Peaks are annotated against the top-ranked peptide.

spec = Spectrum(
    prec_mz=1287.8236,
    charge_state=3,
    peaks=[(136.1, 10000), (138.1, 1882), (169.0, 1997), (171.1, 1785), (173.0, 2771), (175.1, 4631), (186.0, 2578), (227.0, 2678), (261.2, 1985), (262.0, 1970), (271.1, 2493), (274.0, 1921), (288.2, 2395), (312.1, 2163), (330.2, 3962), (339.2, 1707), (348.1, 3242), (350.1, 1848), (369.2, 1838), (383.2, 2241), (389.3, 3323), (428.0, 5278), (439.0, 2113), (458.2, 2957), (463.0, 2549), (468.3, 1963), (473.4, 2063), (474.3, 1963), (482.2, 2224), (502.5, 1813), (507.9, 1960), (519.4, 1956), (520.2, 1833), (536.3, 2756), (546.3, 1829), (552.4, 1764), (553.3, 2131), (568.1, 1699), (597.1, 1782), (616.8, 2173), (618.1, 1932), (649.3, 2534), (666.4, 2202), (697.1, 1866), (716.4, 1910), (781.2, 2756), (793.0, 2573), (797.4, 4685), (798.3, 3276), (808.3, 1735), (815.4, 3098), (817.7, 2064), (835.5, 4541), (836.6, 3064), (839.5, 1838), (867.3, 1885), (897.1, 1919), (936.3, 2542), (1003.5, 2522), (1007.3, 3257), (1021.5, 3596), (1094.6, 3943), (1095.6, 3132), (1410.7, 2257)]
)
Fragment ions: none
Candidates: no confident match

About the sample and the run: The material is from Mus musculus. The mass spectrometer used for acquisition was Orbitrap Fusion Lumos. The fragment scans are low resolution (about ±0.5 m/z).